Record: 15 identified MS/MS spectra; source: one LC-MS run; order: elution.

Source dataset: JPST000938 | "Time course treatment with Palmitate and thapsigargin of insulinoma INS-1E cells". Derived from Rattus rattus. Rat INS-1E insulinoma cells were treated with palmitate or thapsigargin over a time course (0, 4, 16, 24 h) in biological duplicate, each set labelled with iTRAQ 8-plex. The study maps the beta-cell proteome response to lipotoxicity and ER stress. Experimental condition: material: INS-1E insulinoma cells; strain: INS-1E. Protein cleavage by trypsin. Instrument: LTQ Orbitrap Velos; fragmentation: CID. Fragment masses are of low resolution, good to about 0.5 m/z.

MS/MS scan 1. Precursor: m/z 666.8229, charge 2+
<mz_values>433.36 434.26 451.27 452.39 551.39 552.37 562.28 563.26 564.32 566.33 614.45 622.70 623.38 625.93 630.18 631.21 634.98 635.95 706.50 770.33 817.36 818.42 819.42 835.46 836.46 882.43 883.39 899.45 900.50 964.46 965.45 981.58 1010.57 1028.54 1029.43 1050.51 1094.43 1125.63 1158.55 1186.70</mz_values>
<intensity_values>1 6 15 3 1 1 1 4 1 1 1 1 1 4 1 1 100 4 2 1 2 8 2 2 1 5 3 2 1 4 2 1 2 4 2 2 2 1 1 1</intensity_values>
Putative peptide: [iTRAQ8plex]-EEM[Oxidation]GDYIR
Match probability: 90%
Marked peaks: y3 = 451.27; y3 iso1 = 452.39; b2 = 563.26; b2 iso1 = 564.32; b5 = 882.43; b5 iso1 = 883.39; y7 = 899.45; y7 iso1 = 900.50; b7 = 1158.55

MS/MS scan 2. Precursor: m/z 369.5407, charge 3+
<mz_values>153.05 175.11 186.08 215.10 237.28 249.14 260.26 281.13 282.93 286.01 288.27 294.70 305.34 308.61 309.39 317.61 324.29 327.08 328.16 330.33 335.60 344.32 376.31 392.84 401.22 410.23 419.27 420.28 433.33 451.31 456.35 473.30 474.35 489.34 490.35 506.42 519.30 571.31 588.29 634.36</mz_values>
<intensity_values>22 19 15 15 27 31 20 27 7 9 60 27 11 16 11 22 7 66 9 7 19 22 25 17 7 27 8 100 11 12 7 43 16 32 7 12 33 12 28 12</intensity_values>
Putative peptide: [iTRAQ8plex]-DVDNALR
Match probability: 99%
Marked peaks: y1 = 175.11; y4²⁺ = 237.28; y2 = 288.27; y5²⁺ = 294.70; y6²⁺ = 344.32; b5-H2O²⁺ = 401.22; b5²⁺ = 410.23; b1 = 420.28; y4-NH3 = 456.35; y4 = 473.30; y4 iso1 = 474.35; b2 = 519.30; y5-NH3 = 571.31; y5 = 588.29; b3 = 634.36

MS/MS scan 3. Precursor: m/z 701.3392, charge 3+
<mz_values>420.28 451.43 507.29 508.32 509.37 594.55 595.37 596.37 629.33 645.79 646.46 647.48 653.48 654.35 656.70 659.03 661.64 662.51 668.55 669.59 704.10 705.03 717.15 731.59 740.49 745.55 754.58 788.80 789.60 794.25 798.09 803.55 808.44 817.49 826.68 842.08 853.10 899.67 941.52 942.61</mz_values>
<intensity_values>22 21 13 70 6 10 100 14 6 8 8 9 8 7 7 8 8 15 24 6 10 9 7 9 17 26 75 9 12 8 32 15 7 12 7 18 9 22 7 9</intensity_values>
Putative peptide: [iTRAQ8plex]-DSSHSEDSEGTTNK[iTRAQ8plex]
Match probability: 90%
Marked peaks: b1 = 420.28; y1 = 451.43; b2 = 507.29; b3 = 594.55; b10²⁺ = 668.55; b4 = 731.59; y11²⁺ = 754.58; y12-H2O²⁺ = 789.60; y12²⁺ = 798.09; b13-H2O²⁺ = 817.49; b13²⁺ = 826.68; y13²⁺ = 842.08

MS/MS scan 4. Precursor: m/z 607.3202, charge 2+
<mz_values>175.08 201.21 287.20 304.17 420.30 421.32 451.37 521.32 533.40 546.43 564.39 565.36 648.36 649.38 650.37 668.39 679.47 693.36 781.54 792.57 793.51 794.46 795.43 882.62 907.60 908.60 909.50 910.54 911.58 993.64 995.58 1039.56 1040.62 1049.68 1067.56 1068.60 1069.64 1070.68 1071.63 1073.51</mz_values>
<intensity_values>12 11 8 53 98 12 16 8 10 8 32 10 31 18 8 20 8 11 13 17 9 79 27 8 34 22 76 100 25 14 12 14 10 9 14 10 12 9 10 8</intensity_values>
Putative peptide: [iTRAQ8plex]-DTFIEER
Match probability: 99%
Marked peaks: y1 = 175.08; y2-NH3 = 287.20; y2 = 304.17; b1 = 420.30; b1 iso1 = 421.32; b2 = 521.32; y4 = 546.43; b3 = 668.39; y5 = 693.36; b4 = 781.54; y6 = 794.46; y6 iso1 = 795.43; a5 = 882.62; b5 = 910.54; b5 iso1 = 911.58; b6 = 1039.56; b6 iso1 = 1040.62

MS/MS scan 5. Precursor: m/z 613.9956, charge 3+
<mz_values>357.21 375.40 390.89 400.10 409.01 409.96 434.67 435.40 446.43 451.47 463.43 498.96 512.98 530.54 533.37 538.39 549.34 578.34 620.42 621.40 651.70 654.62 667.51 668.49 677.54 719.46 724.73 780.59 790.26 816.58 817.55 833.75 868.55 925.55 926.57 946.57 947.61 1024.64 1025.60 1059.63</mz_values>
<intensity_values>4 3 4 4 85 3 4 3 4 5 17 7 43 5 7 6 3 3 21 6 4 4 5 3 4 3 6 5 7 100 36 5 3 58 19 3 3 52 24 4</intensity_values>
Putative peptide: [iTRAQ8plex]-YVDDAGVPVSSAISR
Match probability: 99%
Marked peaks: y3-H2O = 357.21; y3 = 375.40; y8²⁺ = 409.01; y4 = 446.43; b6²⁺ = 463.43; b7²⁺ = 512.98; y5 = 533.37; b2-H2O = 549.34; y6 = 620.42; y6 iso1 = 621.40; y7 = 719.46; y8 = 816.58; y8 iso1 = 817.55; b5 = 868.55; b6 = 925.55; b6 iso1 = 926.57; b7 = 1024.64; b7 iso1 = 1025.60

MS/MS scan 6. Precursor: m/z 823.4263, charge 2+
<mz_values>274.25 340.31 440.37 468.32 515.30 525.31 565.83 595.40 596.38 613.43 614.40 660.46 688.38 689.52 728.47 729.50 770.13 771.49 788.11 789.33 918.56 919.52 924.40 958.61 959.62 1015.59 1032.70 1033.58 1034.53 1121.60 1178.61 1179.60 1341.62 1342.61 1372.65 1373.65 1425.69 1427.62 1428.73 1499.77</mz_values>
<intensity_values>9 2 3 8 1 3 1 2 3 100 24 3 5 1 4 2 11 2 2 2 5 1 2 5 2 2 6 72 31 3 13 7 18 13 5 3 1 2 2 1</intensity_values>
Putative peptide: [iTRAQ8plex]-YGYTEDPLEVR
Match probability: 90%
Marked peaks: y2 = 274.25; a1 = 440.37; b1 = 468.32; b2 = 525.31; y5-H2O = 595.40; y5-NH3 = 596.38; y5 = 613.43; y5 iso1 = 614.40; a3 = 660.46; b3 = 688.38; b3 iso1 = 689.52; y6 = 728.47; y6 iso1 = 729.50; b4-H2O = 771.49; b4 = 789.33; b5 = 918.56; b5 iso1 = 919.52; y8 = 958.61; y8 iso1 = 959.62; b6-H2O = 1015.59; b6 = 1033.58; b6 iso1 = 1034.53; y9 = 1121.60; y10 = 1178.61; y10 iso1 = 1179.60; b9 = 1372.65; b9 iso1 = 1373.65

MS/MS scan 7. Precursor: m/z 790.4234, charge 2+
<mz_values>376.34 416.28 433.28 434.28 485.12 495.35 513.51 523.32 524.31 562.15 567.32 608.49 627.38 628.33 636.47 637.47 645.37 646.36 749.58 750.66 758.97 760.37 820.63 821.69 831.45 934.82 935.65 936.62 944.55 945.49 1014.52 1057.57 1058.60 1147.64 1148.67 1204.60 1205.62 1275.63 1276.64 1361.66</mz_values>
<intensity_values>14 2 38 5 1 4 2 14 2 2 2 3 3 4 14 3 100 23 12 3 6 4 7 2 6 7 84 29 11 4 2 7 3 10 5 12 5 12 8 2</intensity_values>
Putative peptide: [iTRAQ8plex]-AFILADPDGSNR
Match probability: 99%
Marked peaks: b1 or y3 = 376.34; y4 = 433.28; y4 iso1 = 434.28; a2 = 495.35; b2 = 523.32; b2 iso1 = 524.31; a3 = 608.49; y6-H2O = 627.38; y6-NH3 = 628.33; b3 = 636.47; b3 iso1 = 637.47; y6 = 645.37; y6 iso1 = 646.36; b4 = 749.58; b4 iso1 = 750.66; y7 = 760.37; b5 = 820.63; b5 iso1 = 821.69; y8 = 831.45; b6 = 935.65; b6 iso1 = 936.62; y9 = 944.55; y9 iso1 = 945.49; y10 = 1057.57; y10 iso1 = 1058.60; b8 = 1147.64; b8 iso1 = 1148.67; y11 = 1204.60; y11 iso1 = 1205.62

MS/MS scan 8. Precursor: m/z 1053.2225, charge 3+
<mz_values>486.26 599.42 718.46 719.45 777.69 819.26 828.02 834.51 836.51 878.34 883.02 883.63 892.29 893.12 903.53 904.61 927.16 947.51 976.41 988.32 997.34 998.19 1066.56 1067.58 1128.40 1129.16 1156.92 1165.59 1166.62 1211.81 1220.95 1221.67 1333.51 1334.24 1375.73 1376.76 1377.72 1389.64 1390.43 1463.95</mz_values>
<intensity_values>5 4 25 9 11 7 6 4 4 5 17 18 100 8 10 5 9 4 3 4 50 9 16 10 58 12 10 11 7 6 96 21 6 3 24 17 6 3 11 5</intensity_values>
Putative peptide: [iTRAQ8plex]-K[iTRAQ8plex]EEEQATETQPIVYAPISASSASI
Match probability: 90%
Marked peaks: b8²⁺ = 777.69; b9²⁺ = 828.02; b10²⁺ = 892.29; y10 = 903.53; y10 iso1 = 904.61; b12²⁺ = 997.34; y11 = 1066.56; y11 iso1 = 1067.58; b14²⁺ = 1128.40; y12 = 1165.59; y12 iso1 = 1166.62; y14 = 1375.73; y14 iso1 = 1376.76

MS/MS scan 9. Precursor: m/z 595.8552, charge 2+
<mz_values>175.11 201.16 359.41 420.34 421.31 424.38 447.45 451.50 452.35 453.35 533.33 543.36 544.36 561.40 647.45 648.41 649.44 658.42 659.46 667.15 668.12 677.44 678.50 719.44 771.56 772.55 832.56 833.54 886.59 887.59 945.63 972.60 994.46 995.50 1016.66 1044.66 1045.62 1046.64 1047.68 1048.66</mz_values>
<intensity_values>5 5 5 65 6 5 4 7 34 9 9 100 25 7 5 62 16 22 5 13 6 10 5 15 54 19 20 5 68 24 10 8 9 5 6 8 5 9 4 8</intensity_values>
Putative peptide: [iTRAQ8plex]-DIDALLAR
Match probability: 99%
Marked peaks: y1 = 175.11; y3 = 359.41; b1 = 420.34; b1 iso1 = 421.31; b2 = 533.33; y5 = 543.36; y5 iso1 = 544.36; b3 = 648.41; b3 iso1 = 649.44; y6 = 658.42; y6 iso1 = 659.46; b4 = 719.44; y7 = 771.56; y7 iso1 = 772.55; b5 = 832.56; b5 iso1 = 833.54; b6 = 945.63; b7 = 1016.66

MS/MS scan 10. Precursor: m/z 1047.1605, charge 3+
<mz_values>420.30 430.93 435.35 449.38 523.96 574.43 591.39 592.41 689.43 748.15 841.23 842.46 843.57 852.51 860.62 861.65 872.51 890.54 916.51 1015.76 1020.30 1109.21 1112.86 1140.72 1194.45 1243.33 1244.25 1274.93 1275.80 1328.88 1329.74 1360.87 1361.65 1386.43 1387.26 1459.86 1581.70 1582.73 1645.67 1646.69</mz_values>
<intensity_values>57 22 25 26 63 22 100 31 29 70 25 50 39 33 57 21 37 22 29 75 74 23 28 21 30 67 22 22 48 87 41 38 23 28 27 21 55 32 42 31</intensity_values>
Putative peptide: [iTRAQ8plex]-DGM[Oxidation]EYPFIGEGEPHVDGEPGDLRFR
Match probability: 90%
Marked peaks: b1 = 420.30; y7²⁺ = 430.93; a2 = 449.38; y9²⁺ = 523.96; y4-NH3 = 574.43; y4 = 591.39; y4 iso1 = 592.41; y5-NH3 = 689.43; y13²⁺ = 748.15; y15²⁺ = 841.23; y7 = 860.62; y7 iso1 = 861.65; b5 = 916.51; y20²⁺ = 1112.86; b18²⁺ = 1140.72; y21²⁺ = 1194.45; b21²⁺ = 1274.93; y24²⁺ = 1360.87; b10 = 1459.86; b12 = 1645.67; b12 iso1 = 1646.69

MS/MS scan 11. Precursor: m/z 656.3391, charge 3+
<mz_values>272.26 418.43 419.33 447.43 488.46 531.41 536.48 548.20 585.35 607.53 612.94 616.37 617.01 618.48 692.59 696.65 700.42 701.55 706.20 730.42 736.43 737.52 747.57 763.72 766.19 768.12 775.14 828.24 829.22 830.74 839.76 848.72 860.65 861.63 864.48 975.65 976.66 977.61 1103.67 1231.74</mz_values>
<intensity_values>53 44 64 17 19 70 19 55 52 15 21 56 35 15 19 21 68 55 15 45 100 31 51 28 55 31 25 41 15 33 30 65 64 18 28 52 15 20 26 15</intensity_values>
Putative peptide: [iTRAQ8plex]-LLSELDQQSTEM[Oxidation]PR
Match probability: 99%
Marked peaks: y2 = 272.26; b1 = 418.43; y3 = 419.33; b2 = 531.41; y4 = 548.20; b8-H2O²⁺ = 607.53; b8²⁺ = 616.37; b3 = 618.48; y6 = 736.43; y6 iso1 = 737.52; b4 = 747.57; b11-H2O²⁺ = 766.19; b11²⁺ = 775.14; b12-H2O²⁺ = 839.76; b12²⁺ = 848.72; b5 = 860.65; b5 iso1 = 861.63; y7 = 864.48; b6 = 975.65; b6 iso1 = 976.66; b7 = 1103.67; b8 = 1231.74

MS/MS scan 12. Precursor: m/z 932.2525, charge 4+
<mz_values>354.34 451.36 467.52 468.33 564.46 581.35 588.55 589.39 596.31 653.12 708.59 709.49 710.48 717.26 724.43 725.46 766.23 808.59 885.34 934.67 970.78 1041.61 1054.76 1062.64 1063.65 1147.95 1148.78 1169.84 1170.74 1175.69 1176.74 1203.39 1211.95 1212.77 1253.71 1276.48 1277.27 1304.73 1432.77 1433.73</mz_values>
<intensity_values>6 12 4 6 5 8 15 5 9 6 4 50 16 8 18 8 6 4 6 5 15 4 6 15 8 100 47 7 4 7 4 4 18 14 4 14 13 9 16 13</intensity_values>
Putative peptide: [iTRAQ8plex]-YLQPGAQLEQPGSISEEDLIQASFQQLK[iTRAQ8plex]
Match probability: 90%
Marked peaks: y1 = 451.36; b1 = 468.33; y2 = 564.46; b2 = 581.35; b8²⁺ = 588.55; b3 = 709.49; b3 iso1 = 710.48; b6 = 934.67; y14²⁺ = 970.78; y6 = 1054.76; b7 = 1062.64; b7 iso1 = 1063.65; y18²⁺ = 1147.95; b8 = 1175.69; b8 iso1 = 1176.74; y19²⁺ = 1211.95; y8 = 1253.71; y20²⁺ = 1276.48; b9 = 1304.73; b10 = 1432.77; b10 iso1 = 1433.73

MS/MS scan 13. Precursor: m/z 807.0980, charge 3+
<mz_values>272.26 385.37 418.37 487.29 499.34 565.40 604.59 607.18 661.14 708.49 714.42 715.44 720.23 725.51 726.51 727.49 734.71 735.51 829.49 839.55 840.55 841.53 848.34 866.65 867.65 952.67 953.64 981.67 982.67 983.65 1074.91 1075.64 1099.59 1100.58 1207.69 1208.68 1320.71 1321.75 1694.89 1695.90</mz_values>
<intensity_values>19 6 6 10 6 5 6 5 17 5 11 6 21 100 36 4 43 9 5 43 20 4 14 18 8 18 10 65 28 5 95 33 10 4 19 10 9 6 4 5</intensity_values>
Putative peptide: [iTRAQ8plex]-LFSTLDPELM[Oxidation]LNPENLPR
Match probability: 99%
Marked peaks: y2 = 272.26; y3 = 385.37; b1 = 418.37; y4 = 499.34; b2 = 565.40; b8²⁺ = 604.59; y10²⁺ = 607.18; b9²⁺ = 661.14; y6-NH3 = 708.49; y12²⁺ = 720.23; y6 = 725.51; y6 iso1 = 726.51; b10²⁺ = 734.71; y7 = 839.55; y7 iso1 = 840.55; b12²⁺ = 848.34; b5 = 866.65; b5 iso1 = 867.65; y8 = 952.67; y8 iso1 = 953.64; b6 = 981.67; b6 iso1 = 982.67; b16²⁺ = 1074.91; y9 = 1099.59; y9 iso1 = 1100.58; b8 = 1207.69; b8 iso1 = 1208.68; b9 = 1320.71; b9 iso1 = 1321.75; b12 = 1694.89

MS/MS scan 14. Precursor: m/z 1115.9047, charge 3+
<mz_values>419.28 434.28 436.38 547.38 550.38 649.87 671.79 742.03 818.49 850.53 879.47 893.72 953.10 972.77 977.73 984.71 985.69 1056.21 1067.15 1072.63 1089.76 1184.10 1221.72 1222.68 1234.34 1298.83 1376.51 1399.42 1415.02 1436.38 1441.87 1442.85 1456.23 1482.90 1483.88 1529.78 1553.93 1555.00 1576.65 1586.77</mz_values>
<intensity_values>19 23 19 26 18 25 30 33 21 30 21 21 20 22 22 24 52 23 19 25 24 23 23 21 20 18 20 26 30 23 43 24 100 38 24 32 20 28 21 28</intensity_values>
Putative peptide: [iTRAQ8plex]-ELPAGINSIVAIASYTGYNQEDSVIM[Oxidation]NR
Match probability: 90%
Marked peaks: y3-NH3 = 419.28; b1 = 434.28; y3 = 436.38; b2 = 547.38; b12²⁺ = 742.03; y7 = 850.53; b15-H2O²⁺ = 893.72; b16²⁺ = 953.10; b17-H2O²⁺ = 972.77; b20²⁺ = 1184.10; y10 = 1221.72; y10 iso1 = 1222.68; b10 = 1298.83; b24²⁺ = 1399.42; y12 = 1441.87; y12 iso1 = 1442.85; b25²⁺ = 1456.23; b12 = 1482.90; b12 iso1 = 1483.88; b13 = 1553.93; b27²⁺ = 1586.77

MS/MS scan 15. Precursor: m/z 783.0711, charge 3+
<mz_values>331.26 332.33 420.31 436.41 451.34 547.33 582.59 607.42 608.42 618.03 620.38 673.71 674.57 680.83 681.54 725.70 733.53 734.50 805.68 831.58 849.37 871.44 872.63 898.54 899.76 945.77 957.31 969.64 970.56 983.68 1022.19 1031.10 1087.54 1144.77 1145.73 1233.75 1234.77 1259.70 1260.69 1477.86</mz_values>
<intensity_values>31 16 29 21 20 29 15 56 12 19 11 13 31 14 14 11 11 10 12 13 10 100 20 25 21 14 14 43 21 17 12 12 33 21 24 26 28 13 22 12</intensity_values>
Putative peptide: [iTRAQ8plex]-ELPEPLM[Oxidation]TFAQYGDFLR
Match probability: 90%
Marked peaks: b2 = 547.33; y5 = 607.42; y5 iso1 = 608.42; b10²⁺ = 725.70; b12²⁺ = 871.44; y7 = 898.54; b14²⁺ or y16²⁺ = 957.31; y8 = 969.64; y8 iso1 = 970.56; b6 = 983.68; b16²⁺ = 1087.54; y12 = 1477.86